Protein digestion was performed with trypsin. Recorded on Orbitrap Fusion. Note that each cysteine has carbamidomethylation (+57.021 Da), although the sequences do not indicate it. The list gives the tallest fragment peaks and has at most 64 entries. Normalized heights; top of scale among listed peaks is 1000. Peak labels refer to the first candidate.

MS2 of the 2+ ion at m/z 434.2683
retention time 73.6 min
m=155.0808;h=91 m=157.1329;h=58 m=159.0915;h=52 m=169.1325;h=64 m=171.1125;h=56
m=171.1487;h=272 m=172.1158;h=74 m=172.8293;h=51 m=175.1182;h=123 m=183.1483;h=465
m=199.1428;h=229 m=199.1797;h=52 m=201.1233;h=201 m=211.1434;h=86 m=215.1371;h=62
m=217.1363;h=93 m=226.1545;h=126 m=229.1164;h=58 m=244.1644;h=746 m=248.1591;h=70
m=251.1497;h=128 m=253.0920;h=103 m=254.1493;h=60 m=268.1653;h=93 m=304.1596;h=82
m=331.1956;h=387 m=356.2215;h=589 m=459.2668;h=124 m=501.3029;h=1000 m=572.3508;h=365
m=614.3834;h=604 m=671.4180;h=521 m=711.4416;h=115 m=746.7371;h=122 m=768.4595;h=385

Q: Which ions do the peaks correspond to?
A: 244.1644 is y2 +PK, 331.1956 is y3 +S, 501.3029 is y5 +GL, 614.3834 is y6 +L, 711.4416 is y7 +P, 356.2215 is y7^2+, 768.4595 is y8 +G, 254.1493 is b3 +VGP, 226.1545 is a3, 155.0808 is GP internal, 171.1125 is LG internal, 183.1483 is PL-28 internal, 201.1233 is LS internal, 211.1434 is PL internal, 268.1653 is GPL internal

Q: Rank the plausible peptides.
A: VGPLGLSPK - 0.99

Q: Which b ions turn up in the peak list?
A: b3.

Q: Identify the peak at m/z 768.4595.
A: The ion at m/z 768.4595 is y8, corresponding to the last 8 residues (GPLGLSPK), charge 1+.

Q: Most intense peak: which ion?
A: What appears at m/z 501.3029 is y5, namely the last 5 residues (GLSPK), charge 1+.

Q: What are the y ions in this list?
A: y2, y3, y5, y6, y7 and y8.